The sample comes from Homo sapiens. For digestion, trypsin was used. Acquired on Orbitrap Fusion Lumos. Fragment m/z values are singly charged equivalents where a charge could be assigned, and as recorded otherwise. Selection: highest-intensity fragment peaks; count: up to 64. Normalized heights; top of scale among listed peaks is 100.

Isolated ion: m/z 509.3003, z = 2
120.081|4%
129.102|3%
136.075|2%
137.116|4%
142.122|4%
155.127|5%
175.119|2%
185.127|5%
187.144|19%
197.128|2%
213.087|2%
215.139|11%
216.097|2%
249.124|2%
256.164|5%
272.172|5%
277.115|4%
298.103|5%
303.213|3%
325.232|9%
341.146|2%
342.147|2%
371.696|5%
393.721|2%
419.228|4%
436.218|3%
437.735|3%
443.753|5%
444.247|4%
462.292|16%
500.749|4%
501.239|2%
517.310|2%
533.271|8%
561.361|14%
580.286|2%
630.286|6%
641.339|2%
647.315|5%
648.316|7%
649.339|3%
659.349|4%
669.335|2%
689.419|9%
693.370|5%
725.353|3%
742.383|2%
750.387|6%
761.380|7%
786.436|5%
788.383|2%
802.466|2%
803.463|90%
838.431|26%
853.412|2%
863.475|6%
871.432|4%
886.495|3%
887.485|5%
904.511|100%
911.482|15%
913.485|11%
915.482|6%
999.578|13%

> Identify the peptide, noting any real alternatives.
ITNQVHGLK(+8.01)
P(correct): 99%

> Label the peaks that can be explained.
137.116	y1-H2O
155.127	y1
187.144	a2
197.128	b2-H2O
215.139	b2
216.097	internal-TN
325.232	y3
393.721	y7-NH3++
443.753	y8-H2O++
444.247	y8-NH3++
462.292	y4
561.361	y5
689.419	y6
693.370	b6
750.387	b7
786.436	y7-NH3
803.463	y7
863.475	b8
886.495	y8-H2O
887.485	y8-NH3
904.511	y8

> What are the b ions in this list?
b2, b6, b7 and b8.

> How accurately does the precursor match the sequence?
The error is +0.2 ppm relative to the theoretical m/z of 509.3002.

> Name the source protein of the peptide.
26S proteasome non-ATPase regulatory subunit 7 (PSMD7, P51665), residues 191 to 199.